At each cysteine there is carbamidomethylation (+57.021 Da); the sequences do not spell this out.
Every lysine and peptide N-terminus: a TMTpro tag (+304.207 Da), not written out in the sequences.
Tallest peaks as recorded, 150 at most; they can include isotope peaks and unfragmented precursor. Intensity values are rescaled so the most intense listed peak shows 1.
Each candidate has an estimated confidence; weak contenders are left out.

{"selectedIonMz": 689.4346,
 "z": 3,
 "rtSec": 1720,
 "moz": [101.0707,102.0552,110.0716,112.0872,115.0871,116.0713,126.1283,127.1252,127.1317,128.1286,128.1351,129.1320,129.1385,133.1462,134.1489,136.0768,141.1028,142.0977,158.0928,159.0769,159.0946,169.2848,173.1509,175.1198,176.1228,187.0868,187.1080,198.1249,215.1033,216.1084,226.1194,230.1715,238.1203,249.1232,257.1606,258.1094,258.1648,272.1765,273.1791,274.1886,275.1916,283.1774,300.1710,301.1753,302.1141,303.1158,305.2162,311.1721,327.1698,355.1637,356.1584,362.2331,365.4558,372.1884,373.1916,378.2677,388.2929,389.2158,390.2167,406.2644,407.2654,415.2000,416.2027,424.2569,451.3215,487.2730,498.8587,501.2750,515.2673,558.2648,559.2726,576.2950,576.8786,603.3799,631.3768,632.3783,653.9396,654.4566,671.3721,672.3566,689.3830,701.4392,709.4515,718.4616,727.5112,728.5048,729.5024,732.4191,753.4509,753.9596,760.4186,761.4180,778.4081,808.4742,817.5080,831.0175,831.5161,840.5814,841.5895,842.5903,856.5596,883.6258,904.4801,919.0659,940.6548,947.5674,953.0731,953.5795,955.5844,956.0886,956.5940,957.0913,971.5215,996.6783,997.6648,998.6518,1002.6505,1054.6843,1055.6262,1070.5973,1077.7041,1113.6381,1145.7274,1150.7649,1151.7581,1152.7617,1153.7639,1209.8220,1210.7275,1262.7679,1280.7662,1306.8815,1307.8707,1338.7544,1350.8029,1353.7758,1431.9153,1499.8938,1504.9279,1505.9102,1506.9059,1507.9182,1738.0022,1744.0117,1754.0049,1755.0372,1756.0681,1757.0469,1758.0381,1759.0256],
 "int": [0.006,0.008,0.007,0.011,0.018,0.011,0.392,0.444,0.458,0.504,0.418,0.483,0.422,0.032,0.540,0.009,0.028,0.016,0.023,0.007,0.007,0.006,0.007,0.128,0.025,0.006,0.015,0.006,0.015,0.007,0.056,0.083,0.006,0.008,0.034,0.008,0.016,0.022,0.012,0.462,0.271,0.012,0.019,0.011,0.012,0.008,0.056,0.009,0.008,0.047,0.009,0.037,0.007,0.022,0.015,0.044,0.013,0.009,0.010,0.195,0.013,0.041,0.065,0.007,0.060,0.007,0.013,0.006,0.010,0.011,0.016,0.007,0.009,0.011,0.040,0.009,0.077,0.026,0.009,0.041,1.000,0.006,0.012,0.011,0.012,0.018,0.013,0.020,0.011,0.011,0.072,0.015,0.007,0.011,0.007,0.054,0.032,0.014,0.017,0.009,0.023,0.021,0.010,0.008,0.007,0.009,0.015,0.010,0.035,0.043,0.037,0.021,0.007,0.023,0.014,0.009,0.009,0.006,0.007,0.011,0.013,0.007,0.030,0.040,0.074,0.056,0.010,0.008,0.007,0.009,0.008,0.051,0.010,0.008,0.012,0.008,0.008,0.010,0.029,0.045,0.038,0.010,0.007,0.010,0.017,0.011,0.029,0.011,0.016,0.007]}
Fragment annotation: imm Q 101.0707, imm E 102.0552, reporter 126.1283, reporter 127.1252, reporter 127.1317, reporter 128.1286, reporter 128.1351, reporter 129.1320, reporter 129.1385, reporter 133.1462, reporter 134.1489, cleaved tag 305.2162, int PGGV 311.1721, int PQE 355.1637, a1+ 378.2677, b1+ 406.2644, b1+ M+1 407.2654, int PGGVL 424.2569, y1+ 451.3215, y3++ 498.8587, a3+ 603.3799, b3+ 631.3768, b3+ M+1 632.3783, y7++ 653.9396, y8-H2O++ 709.4515, y8++ 718.4616, a4+ 732.4191, b4+ 760.4186, b4+ M+1 761.4180, y10++ 831.0175, y10++ M+1 831.5161, int PGGVLK 856.5596, y2+ 883.6258, b7+ 971.5215, y6+ 1209.8220, y7+ 1306.8815
Putative peptide: TPQEPGGVLKK 0.99
Mods: only the fixed ones
Chemical formula: C75[13C]21H163N17[15N]6O25
Calculated mass: 2065.2717 Da
Explained intensity: 55%
Neutral mass: 2065.282 Da
Stretches of unproven order: P2-Q3

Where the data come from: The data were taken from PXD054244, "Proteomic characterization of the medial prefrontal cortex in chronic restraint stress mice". Derived from Mus musculus. Recorded for this sample: material: medial prefrontal cortex. The peptides come from proteins digested with trypsin. Recorded on Orbitrap Fusion Lumos.